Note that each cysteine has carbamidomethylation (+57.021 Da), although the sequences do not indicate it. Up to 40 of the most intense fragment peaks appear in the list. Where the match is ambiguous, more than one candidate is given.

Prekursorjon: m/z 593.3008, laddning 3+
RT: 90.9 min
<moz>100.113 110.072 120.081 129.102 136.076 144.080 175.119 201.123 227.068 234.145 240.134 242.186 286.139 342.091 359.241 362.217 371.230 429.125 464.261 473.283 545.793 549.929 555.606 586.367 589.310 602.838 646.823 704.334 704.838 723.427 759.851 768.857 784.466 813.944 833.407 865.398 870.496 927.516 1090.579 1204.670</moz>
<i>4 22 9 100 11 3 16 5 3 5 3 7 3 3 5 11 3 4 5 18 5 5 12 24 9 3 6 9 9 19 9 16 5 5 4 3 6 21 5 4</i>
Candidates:
1. LKEDDSYGFHLNAIR, probability 0.99
Molecular formula: C79H120N22O25; Error: +0.6 ppm; Share of listed intensity explained: 61%; Bond coverage: 13 of 14; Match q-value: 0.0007; Source protein: Na(+)/H(+) exchange regulatory cofactor NHE-RF3 (Pdzk1, Q9JIL4); Residues: 382-396; Organism: Mus musculus; Termini: one end was not made by the enzyme
Assignments:
m/z 586.367: y5+
m/z 110.072: immonium H
m/z 927.516: y8+
m/z 723.427: y6+
m/z 473.283: y4+
m/z 768.857: y13++
m/z 175.119: y1+
m/z 555.606: y14+++
m/z 136.076: immonium Y
m/z 362.217: y6++
m/z 589.310: y10++
m/z 120.081: immonium F
m/z 759.851: y13-H2O++
m/z 704.838: y12++ isotope
m/z 704.334: y12++
m/z 242.186: b2+
m/z 646.823: y11++
m/z 870.496: y7+
m/z 1090.579: y9+
m/z 545.793: y9++
m/z 464.261: y8++
m/z 359.241: y3+
m/z 371.230: b3+

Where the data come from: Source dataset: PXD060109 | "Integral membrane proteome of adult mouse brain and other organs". The sample was sourced from Mus musculus. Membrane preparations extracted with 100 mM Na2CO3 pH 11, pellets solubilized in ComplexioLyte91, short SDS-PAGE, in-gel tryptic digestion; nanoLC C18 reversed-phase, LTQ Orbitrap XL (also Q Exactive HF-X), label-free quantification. The sample: genotype: wild type; material: kidney; extract: integral membrane fraction (carbonate-extracted); time: adult. The digest was prepared with trypsin.